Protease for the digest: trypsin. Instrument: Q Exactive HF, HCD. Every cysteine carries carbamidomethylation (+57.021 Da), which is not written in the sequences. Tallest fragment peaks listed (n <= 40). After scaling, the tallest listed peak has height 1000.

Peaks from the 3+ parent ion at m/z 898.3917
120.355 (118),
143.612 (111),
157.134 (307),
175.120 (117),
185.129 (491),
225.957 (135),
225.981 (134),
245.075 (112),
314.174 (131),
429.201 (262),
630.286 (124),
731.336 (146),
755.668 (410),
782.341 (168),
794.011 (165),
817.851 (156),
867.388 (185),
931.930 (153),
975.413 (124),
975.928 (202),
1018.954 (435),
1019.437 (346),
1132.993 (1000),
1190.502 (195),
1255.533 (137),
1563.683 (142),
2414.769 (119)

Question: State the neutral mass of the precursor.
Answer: First m/z − 1.00728, then × 3: 2692.153 Da.

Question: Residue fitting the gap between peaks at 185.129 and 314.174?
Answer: The gap comes to 129.045. The residue that fits is glutamate (E), residue mass 129.043.

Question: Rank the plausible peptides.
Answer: {"LAEDPMSSEVASSETYHQTPDQDR": "99%"}

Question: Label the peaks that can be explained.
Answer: 157.134 -> a2+ | 175.120 -> y1+ | 185.129 -> b2+ | 314.174 -> b3+ | 429.201 -> b4+ | 630.286 -> y5+ | 731.336 -> y6+ | 782.341 -> y13++ | 794.011 -> y21+++ | 817.851 -> y14++ | 867.388 -> y15++ | 931.930 -> y16++ | 975.413 -> y17++ | 1018.954 -> y18++ | 1132.993 -> y20++ | 1190.502 -> y21++ | 1563.683 -> y13+